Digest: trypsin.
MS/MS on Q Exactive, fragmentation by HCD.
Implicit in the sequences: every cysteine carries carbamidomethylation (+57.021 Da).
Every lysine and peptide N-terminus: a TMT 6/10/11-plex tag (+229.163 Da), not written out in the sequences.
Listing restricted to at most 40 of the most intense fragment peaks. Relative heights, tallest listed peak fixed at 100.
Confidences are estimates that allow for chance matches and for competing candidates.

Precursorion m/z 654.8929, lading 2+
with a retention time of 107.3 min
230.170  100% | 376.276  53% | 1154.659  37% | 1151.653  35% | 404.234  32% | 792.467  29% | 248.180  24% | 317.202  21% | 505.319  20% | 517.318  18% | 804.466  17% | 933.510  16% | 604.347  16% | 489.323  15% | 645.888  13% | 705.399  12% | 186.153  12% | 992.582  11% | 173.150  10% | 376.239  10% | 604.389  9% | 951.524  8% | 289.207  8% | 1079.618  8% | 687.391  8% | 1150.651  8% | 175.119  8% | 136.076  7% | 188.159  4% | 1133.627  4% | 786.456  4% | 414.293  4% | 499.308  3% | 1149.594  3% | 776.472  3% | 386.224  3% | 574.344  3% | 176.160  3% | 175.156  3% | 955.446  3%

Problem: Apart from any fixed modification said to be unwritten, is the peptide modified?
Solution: No.

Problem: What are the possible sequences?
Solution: SSISTVEK
Est. probability: 0.99

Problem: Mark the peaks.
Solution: 376.276 y1, 505.319 y2, 604.389 y3, 792.467 y5, 992.582 y7, 317.202 b1, 404.234 b2, 517.318 b3, 604.347 b4, 705.399 b5, 804.466 b6, 933.510 b7, 386.224 b2-H2O, 499.308 b3-H2O, 687.391 b5-H2O, 786.456 b6-H2O, 289.207 a1, 376.239 a2, 489.323 a3, 776.472 a6, 645.888 precursor-H2O^2, 230.170 cleaved tag